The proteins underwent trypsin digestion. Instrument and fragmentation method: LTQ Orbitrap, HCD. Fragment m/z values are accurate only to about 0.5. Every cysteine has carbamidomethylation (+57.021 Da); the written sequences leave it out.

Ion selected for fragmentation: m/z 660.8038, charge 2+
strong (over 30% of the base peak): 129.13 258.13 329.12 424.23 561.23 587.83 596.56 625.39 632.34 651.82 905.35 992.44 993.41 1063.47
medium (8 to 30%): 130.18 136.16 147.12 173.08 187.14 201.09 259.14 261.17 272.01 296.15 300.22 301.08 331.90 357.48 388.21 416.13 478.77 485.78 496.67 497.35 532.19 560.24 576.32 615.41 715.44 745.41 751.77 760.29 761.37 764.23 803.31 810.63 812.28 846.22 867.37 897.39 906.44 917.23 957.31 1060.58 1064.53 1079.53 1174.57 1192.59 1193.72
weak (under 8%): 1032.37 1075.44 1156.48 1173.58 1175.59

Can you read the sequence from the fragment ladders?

Given a precursor m/z of 660.8038 and a charge of 2+, the neutral mass equals 1319.593 Da.

Start at 19.018 (water plus a proton) and follow the y series from the C-terminus:
y1 147.12: +128.10 = K/Q
y2 261.17: +114.05 = N
y3 424.23: +163.06 = Y
y4 561.23: +137.00 = H
y5 632.34: +71.11 = A
y6 745.41: +113.07 = L/I
y7 905.35: +159.94 = C(+57.02)
y8 992.44: +87.09 = S
y9 1063.47: +71.03 = A
y10 1192.59: +129.12 = E
The last y ion falls 128.01 short of MH+, which corresponds to maybe K/Q, or A + G; order not shown

Reading from the N-terminal end, the b series starts at a proton (1.007):
b ion 258.13: +257.12 = maybe A + W, or C(+57.02) + P, or E + K/Q, or R + T; order not shown
b ion 329.12: +70.99 = A
b ion 416.13: +87.01 = S
b ion 576.32: +160.19 = C(+57.02)
b ion 760.29: +183.97 = maybe A + L/I, or P + S; order not shown
b ion 897.39: +137.10 = H
b ion 1060.58: +163.19 = Y
What is left from the last b ion to MH+ less water: 242.01 = maybe E + L/I, or K/Q + N; order not shown

These steps get as far as (128.01 Da)EASCLAHYN(K/Q), leaving the gaps open. Mass does not tell L from I, so L stands for either.

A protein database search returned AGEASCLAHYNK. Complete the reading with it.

The gap of 128.01 is AG, calculated 128.059.
Its calculated mass is 1319.593 Da, and the precursor gives 1319.593.

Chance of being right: 0.99
Ions assigned: 129.13 (b2 or y1-H2O), 258.13 (b3), 992.44 (y8), 1063.47 (y9), 632.34 (y5), 905.35 (y7), 561.23 (y4), 993.41 (y8 iso1), 587.83 (b11++ or y10-H2O++), 625.39 (y11++), 329.12 (b4), 651.82 (parent-H2O++), 424.23 (y3), 745.41 (y6), 532.19 (y9++), 496.67 (y8++), 576.32 (b6), 1064.53 (y9 iso1), 147.12 (y1), 906.44 (y7 iso1), 261.17 (y2), 1060.58 (b10), 1174.57 (b11 or y10-H2O), 897.39 (b9), 301.08 (a4), 136.16 (immonium Y), 416.13 (b5), 760.29 (b8), 388.21 (a5), 1192.59 (y10), 1193.72 (y10 iso1), 1032.37 (a10), 1156.48 (b11-H2O)